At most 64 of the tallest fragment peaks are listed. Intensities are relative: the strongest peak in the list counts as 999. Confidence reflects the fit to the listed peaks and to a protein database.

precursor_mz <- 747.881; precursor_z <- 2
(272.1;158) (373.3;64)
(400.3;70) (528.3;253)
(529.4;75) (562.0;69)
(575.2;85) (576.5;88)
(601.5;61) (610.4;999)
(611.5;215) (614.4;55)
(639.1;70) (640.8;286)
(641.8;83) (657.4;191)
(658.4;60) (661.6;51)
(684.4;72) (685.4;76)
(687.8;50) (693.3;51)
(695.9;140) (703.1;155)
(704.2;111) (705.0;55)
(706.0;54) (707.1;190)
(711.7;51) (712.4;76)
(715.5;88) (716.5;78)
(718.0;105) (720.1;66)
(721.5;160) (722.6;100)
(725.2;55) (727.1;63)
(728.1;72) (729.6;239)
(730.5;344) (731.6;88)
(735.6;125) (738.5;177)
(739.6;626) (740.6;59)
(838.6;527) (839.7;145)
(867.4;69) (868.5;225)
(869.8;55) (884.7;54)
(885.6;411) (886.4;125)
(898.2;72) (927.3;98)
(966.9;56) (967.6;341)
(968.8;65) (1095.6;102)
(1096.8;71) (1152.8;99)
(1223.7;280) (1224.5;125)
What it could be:
1) DVQNAEVEPIQPR	99%
PTMs: none | Matched intensity: 52% | Cleavages seen: 6 of 12 | Observed mass: 1493.747 Da | Order taken from the database: D1-Q3, N4-A5, V7-E8, P9-I10, P12-R13
Explained peaks:
610.4 y5
838.6 y7
885.6 b8
967.6 y8
1223.7 b11
528.3 b5
868.5 b8-NH3
611.5 y5 isotope
657.4 b6
738.5 b7-H2O
721.5 y6-H2O
272.1 y2
839.7 y7 isotope
886.4 b8 isotope
1224.5 b11 isotope
1095.6 b10
1152.8 y10
529.4 b5 isotope
400.3 y3
867.4 b8-H2O
968.8 y8 isotope
658.4 b6 isotope

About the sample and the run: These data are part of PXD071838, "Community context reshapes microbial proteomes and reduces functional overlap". The digest was prepared with trypsin. Fragmented using CID. Fragment tolerance: 0.5 m/z.